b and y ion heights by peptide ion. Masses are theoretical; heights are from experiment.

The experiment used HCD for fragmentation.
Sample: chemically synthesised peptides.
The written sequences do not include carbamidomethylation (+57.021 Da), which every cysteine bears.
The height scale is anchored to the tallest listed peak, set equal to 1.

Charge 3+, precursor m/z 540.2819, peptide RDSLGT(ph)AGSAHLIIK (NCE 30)
147.1128,1.00 = y1
260.1969,0.46 = y2
272.1353,0.05 = b2
312.2156,0.15 = y5 2+
347.7342,0.17 = y6 2+
359.1674,0.12 = b3
373.2809,0.18 = y3
391.2502,0.23 = y7 2+
419.7609,0.30 = y8 2+
455.2794,0.25 = y9 2+
472.2514,0.14 = b4
486.3650,0.26 = y4
529.2729,0.51 = b5
567.2404,0.25 = b11 2+
623.4239,0.42 = y5
623.7824,0.30 = b12 2+
680.3245,0.21 = b13 2+
694.4610,0.33 = y6
736.8665,0.51 = b14 2+
781.4930,0.24 = y7
838.5145,0.70 = y8
909.5516,0.11 = y9

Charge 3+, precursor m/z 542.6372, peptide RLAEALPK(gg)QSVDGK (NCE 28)
147.1128,0.02 = y1
204.1343,0.13 = y2
319.1612,0.05 = y3
418.2296,0.02 = y4
470.2722,0.08 = b4
486.7591,1.00 = y8 2+
497.2956,0.01 = b8 2+
505.2617,0.08 = y5
541.3093,0.48 = b5
543.3011,0.14 = y9 2+
633.3203,0.10 = y6
654.3933,0.68 = b6
711.8886,0.02 = b12 2+
875.4581,0.04 = y7
972.5109,0.22 = y8
993.5840,0.01 = b8

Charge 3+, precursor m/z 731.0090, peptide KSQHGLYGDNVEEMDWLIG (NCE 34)
189.1234,1.00 = y2
216.1343,0.02 = b2
302.2074,0.03 = y3
326.1823,0.04 = b6 2+
344.1928,0.04 = b3
407.7140,0.02 = b7 2+
436.2247,0.03 = b8 2+
481.2518,0.17 = b4
493.7382,0.07 = b9 2+
538.2732,0.04 = b5
550.7596,0.29 = b10 2+
600.2938,0.29 = b11 2+
651.3573,0.17 = b6
664.8151,0.42 = b12 2+
729.3364,0.55 = b13 2+
794.8566,0.09 = b14 2+
814.4206,0.13 = b7
852.3701,0.90 = b15 2+
863.3968,0.02 = y7
871.4421,0.04 = b8
945.4098,0.20 = b16 2+
986.4690,0.10 = b9
1001.9518,0.09 = b17 2+
1100.5120,0.08 = b10
1199.5803,0.12 = b11
1328.6229,0.05 = b12

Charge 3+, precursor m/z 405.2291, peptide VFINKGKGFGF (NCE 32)
166.0863,0.61 = y1
223.1077,0.43 = y2
247.1441,0.16 = b2
370.1761,0.04 = y3
370.7081,0.12 = y7 2+
427.1976,0.04 = y4
427.7296,0.54 = y8 2+
484.2716,0.31 = y9 2+
555.2925,0.28 = y5
557.8058,0.24 = y10 2+
612.3140,1.00 = y6
740.4090,0.67 = y7
854.4519,0.81 = y8
967.5359,0.06 = y9

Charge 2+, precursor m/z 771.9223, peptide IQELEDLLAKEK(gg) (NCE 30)
242.1499,1.00 = b2
261.1557,0.27 = y1
371.1925,0.92 = b3
390.1983,0.18 = y2
484.2766,0.18 = b4
518.2933,0.69 = y3
589.3304,0.86 = y4
613.3192,0.07 = b5
651.3510,0.03 = y10 2+
702.4145,0.60 = y5
715.3803,0.12 = y11 2+
728.3461,0.17 = b6
815.4985,0.34 = y6
841.4302,0.13 = b7
930.5255,0.51 = y7
954.5142,0.06 = b8
1025.5514,0.03 = b9
1059.5681,0.58 = y8
1172.6521,0.39 = y9
1282.6890,0.08 = b11
1301.6947,0.66 = y10
1429.7533,0.02 = y11

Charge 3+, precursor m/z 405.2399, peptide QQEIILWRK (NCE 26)
147.1128,0.03 = y1
245.1503,0.09 = y3 2+
257.1244,0.02 = b2
301.6923,0.33 = y4 2+
303.2139,0.08 = y2
358.2343,0.37 = y5 2+
386.1670,0.06 = b3
414.7763,0.16 = y6 2+
479.2976,0.27 = y7 2+
489.2932,0.83 = y3
499.2511,0.12 = b4
534.3035,0.06 = b8 2+
543.3269,0.03 = y8 2+
602.3773,1.00 = y4
612.3351,0.04 = b5
715.4614,0.27 = y5
828.5454,0.03 = y6

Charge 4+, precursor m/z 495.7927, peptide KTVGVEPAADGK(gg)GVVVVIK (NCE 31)
147.1128,0.19 = y1
230.1499,0.03 = b2
260.1969,0.24 = y2
329.2183,0.07 = b3
356.2054,0.05 = b7 2+
359.2653,0.16 = y3
386.2398,0.35 = b4
456.2733,0.13 = y13 3+
458.3337,0.22 = y4
485.3082,0.82 = b5
506.8293,0.11 = y9 2+
551.3174,0.03 = y16 3+
557.4021,0.30 = y5
564.3428,0.04 = y10 2+
599.8613,0.16 = y11 2+
614.3508,0.50 = b6
635.3799,0.15 = y12 2+
656.4705,0.04 = y6
683.9062,1.00 = y13 2+
713.4920,0.39 = y7
782.4407,0.04 = b8
1012.6514,0.05 = y9
1127.6783,0.06 = y10
1198.7155,0.04 = y11

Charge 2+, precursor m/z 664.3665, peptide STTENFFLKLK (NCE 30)
147.1128,0.15 = y1
189.0870,0.24 = b2
260.1969,0.17 = y2
290.1347,0.04 = b3
419.1772,0.12 = b4
455.2815,0.06 = y7 2+
570.3266,0.10 = y9 2+
620.8505,0.02 = y10 2+
795.5127,0.02 = y6
909.5557,1.00 = y7
1038.5983,0.39 = y8
1068.5360,0.02 = b9
1139.6459,0.39 = y9

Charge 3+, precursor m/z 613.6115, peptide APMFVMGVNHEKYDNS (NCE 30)
106.0499,0.12 = y1
169.0972,0.84 = b2
220.0928,0.21 = y2
300.1376,0.17 = b3
335.1198,0.05 = y3
446.6934,0.09 = y7 2+
498.1831,0.09 = y4
503.7149,0.10 = y8 2+
546.2745,0.07 = b5
553.2491,0.04 = y9 2+
581.7598,0.25 = y10 2+
607.2783,0.05 = b11 2+
626.2780,0.15 = y5
647.2800,0.64 = y11 2+
696.8143,0.62 = y12 2+
755.3206,0.15 = y6
770.3484,1.00 = y13 2+
810.3709,0.07 = b14 2+
833.4048,0.06 = b8
835.8687,0.69 = y14 2+
884.3951,0.12 = y15 2+
892.3795,0.11 = y7
1006.4225,0.16 = y8
1105.4908,0.04 = y9
1162.5123,0.15 = y10
1293.5529,0.16 = y11
1392.6212,0.04 = y12

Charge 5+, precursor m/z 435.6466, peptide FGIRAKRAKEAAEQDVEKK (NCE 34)
138.1075,0.07 = y2 2+
147.1128,0.96 = y1
205.0972,0.13 = b2
237.6448,0.04 = b4 2+
252.1630,0.32 = y4 2+
275.2078,1.00 = y2
309.6765,0.11 = y5 2+
373.7058,0.06 = y6 2+
386.5682,0.09 = b10 3+
404.2504,0.88 = y3
410.2473,0.29 = b11 3+
415.2614,0.04 = b7 2+
433.9263,0.64 = b12 3+
473.7456,0.05 = y8 2+
476.9405,0.58 = b13 3+
503.3188,0.41 = y4
514.8275,0.23 = b9 2+
519.6267,0.16 = b14 3+
557.9691,0.27 = b15 3+
579.3488,0.29 = b10 2+
614.8673,0.42 = b11 2+
618.3457,0.68 = y5
650.3859,0.63 = b12 2+
714.9072,0.55 = b13 2+
746.4043,0.17 = y6
778.9364,0.07 = b14 2+
836.4499,0.11 = b15 2+
875.4469,0.06 = y7

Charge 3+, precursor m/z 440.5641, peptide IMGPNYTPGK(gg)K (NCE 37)
147.1128,0.09 = y1
245.1318,0.05 = b2
272.1661,0.11 = y4 2+
302.1533,0.05 = b3
389.2507,0.30 = y2
446.2722,0.28 = y3
513.2490,0.10 = b5
543.3250,1.00 = y4
644.3726,0.09 = y5
676.3123,0.03 = b6
807.4359,0.03 = y6
921.4789,0.03 = y7